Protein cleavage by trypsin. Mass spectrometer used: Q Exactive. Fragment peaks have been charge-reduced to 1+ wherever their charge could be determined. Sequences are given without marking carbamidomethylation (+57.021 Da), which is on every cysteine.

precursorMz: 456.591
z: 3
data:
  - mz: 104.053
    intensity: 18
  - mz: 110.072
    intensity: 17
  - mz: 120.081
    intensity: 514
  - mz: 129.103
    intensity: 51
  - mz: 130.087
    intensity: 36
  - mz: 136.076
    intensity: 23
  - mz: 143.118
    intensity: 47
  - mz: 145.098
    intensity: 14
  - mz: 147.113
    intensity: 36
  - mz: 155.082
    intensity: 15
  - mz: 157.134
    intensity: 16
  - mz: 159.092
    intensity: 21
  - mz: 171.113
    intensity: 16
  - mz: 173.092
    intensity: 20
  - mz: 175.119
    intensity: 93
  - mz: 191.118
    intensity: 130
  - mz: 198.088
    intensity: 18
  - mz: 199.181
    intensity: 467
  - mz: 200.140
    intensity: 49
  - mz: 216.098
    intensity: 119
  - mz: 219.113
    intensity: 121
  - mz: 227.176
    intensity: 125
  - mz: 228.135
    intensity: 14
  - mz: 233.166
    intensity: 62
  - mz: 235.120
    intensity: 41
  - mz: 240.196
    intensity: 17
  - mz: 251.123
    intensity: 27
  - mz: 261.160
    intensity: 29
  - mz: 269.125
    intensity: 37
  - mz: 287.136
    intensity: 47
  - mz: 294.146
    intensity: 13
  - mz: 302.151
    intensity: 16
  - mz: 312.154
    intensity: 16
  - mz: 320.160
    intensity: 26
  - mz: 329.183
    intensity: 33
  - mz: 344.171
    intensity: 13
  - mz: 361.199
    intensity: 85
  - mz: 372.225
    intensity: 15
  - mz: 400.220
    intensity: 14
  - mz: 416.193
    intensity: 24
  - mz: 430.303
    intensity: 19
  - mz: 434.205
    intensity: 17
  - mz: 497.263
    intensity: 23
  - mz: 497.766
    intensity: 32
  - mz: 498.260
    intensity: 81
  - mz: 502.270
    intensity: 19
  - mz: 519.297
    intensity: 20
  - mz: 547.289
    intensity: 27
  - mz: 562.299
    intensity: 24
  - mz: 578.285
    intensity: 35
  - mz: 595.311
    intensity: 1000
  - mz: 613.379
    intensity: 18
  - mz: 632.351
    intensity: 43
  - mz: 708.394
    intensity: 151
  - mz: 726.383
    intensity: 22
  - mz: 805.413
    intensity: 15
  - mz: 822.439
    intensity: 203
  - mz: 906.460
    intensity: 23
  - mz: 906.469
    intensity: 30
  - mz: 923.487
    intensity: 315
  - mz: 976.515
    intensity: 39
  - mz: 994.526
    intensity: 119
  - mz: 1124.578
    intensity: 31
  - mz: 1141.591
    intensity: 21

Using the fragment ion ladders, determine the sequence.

Precursor neutral mass is 1366.751 Da (m/z 456.591, charge state 3+).

From a start of water plus a proton (19.018), the y ions read from the C-terminal end:
y1 175.119: +156.101 = R
y2 361.199: +186.080 = W
y3 498.260: +137.061 = H
y4 595.311: +97.051 = P
y5 708.394: +113.083 = L/I
y6 822.439: +114.045 = N
y7 923.487: +101.048 = T
y8 994.526: +71.039 = A
y9 1141.591: +147.065 = F
The gap from the last y ion to the whole peptide (MH+) is 226.17, which corresponds to possibly L/I + L/I

Combined: {226.17}FATNLPHWR. These steps give only the mass of each gap. Leu and Ile weigh the same, so both are written L.

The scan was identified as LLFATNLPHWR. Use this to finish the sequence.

226.17 = LL (calculated 226.168)
Whole peptide: calculated 1366.751 Da, measured 1366.751.

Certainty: 99%
Peak annotations:
mz,ion
175.12,y(1)
361.20,y(2)
498.26,y(3)
595.31,y(4)
708.39,y(5)
822.44,y(6)
923.49,y(7)
994.53,y(8)
497.77,y(8)++
1141.59,y(9)
227.18,b(2)
344.17,y(2)-NH3
578.29,y(4)-NH3
805.41,y(6)-NH3
906.46,y(7)-NH3
976.52,y(8)-H2O
562.30,y(9)-H2O++
199.18,a(2)
145.10,int. AT-CO
155.08,int. AT-H2O
173.09,int. AT
191.12,int. FA-CO
198.09,int. TN-H2O
200.14,int. NL-CO
216.10,int. TN
219.11,int. FA
228.14,int. NL
233.17,int. LF-CO
235.12,int. PH
261.16,int. LF
269.13,int. ATN-H2O
287.14,int. ATN
302.15,int. FAT-H2O
320.16,int. FAT
329.18,int. TNL
400.22,int. ATNL
434.21,int. FATN
110.07,H immonium
120.08,F immonium
159.09,W immonium